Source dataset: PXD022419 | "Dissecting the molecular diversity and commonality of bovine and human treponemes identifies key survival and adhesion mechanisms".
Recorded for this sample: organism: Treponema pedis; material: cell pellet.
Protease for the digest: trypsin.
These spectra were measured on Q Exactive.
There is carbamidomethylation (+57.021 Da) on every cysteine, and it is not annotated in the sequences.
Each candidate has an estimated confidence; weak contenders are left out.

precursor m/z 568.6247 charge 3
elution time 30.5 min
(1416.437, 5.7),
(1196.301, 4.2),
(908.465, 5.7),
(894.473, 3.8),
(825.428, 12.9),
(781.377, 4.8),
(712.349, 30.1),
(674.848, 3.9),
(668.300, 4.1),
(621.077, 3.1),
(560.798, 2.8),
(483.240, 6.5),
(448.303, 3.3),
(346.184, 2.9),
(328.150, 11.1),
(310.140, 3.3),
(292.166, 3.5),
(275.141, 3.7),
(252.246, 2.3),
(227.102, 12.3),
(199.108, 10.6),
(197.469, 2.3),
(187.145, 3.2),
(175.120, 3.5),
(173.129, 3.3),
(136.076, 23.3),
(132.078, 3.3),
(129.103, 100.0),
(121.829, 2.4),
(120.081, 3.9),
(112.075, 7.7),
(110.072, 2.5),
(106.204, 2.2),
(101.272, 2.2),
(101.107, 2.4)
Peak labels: 175.120: y1, 346.184: y3, 483.240: y4, 712.349: y7, 825.428: y8, 292.166: b2, 560.798: b10(2+), 908.465: y9-CH4SO, 275.141: b2-NH3, 310.140: internal PET-H2O, 328.150: internal PET, 101.107: imm K, 110.072: imm H, 136.076: imm Y
Candidate peptides:
1. YKPETLM[Oxidation]IGATHNGR	almost certain, 98%
Modified residues: oxidation on M7
Elemental formula: C73H118N22O23S
Cleavages seen: 7 of 14
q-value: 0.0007
From protein: Electron transfer flavoprotein subunit alpha (TPE_1253, S5ZZM0)
Position in protein: 94-108
Measured neutral mass: 1702.852 Da
Residues the ladder does not order: Y1-K2, P3-M7, G9-A10, N13-G14